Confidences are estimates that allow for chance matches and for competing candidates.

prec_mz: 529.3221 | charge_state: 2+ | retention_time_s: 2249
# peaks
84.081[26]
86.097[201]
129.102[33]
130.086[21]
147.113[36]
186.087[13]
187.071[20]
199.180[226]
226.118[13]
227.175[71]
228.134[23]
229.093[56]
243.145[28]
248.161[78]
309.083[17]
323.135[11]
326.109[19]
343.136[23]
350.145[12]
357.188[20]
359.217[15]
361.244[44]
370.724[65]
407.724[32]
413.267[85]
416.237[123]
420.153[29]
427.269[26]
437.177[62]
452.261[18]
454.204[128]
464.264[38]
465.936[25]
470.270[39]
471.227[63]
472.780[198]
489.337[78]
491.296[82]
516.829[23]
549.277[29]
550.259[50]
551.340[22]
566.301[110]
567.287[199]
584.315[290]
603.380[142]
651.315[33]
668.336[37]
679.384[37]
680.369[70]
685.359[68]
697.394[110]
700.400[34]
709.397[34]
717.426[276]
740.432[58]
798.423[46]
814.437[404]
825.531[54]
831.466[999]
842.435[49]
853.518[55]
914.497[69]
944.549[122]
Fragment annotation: 831.466 = y7, 814.437 = y7-NH3, 717.426 = y6, 199.180 = a2, 86.097 = immonium L/I, 472.780 = y8(2+), 603.380 = y5, 416.237 = y7(2+), 944.549 = y8, 697.394 = b6, 248.161 = y2, 489.337 = y4, 227.175 = b2, 680.369 = b6-NH3, 471.227 = int(NNNK), 229.093 = int(NN), 361.244 = y3, 470.270 = int(NNKL), 464.264 = y8-NH3(2+), 679.384 = b6-H2O, 147.113 = y1, 700.400 = y6-NH3, 129.102 = y1-H2O, 407.724 = y7-NH3(2+), 243.145 = int(NK), 84.081 = immonium K-NH3, 343.136 = int(NNN), 228.134 = int(LN), 130.086 = y1-NH3, 357.188 = int(NNK), 359.217 = y6(2+)
Best match: ILNNNKLTK
Estimated probability: 99%
Not ruled out: none found
Modified residues: none
Calculated monoisotopic mass: 1056.6291 Da
Precursor error: +0.5 ppm
Matched intensity: 66%
Bond coverage: 8 of 8
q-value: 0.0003
Protein match: Asporin (Aspn, Q99MQ4)
Location: 125-133
Measured neutral mass: 1056.630 Da
Termini: one end was not made by the enzyme
Residues whose order the peaks leave open: none

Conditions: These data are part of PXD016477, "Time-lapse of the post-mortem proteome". Material from Mus musculus was analysed. Experimental condition: strain: CBB6F1; material: mandible (dentary); genotype: wild type; treatment: post-mortem at 21 °C; time: 24 h post-mortem. The digest was prepared with trypsin. Analysis was carried out on Q Exactive.